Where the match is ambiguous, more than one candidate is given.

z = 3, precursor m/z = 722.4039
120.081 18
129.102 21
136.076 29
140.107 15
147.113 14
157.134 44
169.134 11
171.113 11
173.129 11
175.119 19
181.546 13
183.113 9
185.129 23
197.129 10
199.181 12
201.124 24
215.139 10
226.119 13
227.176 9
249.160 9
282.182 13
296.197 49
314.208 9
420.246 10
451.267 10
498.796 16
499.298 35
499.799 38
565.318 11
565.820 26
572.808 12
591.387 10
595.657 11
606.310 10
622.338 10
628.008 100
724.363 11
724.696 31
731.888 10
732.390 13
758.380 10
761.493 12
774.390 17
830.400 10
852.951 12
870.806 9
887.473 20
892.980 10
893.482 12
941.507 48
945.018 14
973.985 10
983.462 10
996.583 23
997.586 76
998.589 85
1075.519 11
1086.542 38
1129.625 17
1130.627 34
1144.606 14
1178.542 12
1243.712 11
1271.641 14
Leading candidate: LGLPPK[Propionyl]IVIGYQSHADTATK
Posterior probability: 40%
Alternatives: none close
Fragment ions: y1 at 147.113; y4 at 420.246; y6 at 606.310; y8 at 830.400; y11 at 1178.542; y16++ at 892.980; y17++ at 941.507; y17+++ at 628.008; b2 at 171.113; y1-H2O at 129.102; Imm-Y at 136.076; y16++ isotope at 893.482

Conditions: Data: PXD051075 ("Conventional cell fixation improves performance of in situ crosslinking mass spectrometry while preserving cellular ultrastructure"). Species in the dataset: Escherichia coli and Homo sapiens. Experimental condition: strain: A549; material: cells; treatment: no fixation; dose: 1 mM labeling reagent; time: 30 min labeling; medium: Ham's F-12K with 10% FBS. The enzyme used for digestion was trypsin. Mass spectrometer Orbitrap Eclipse, fragmentation HCD.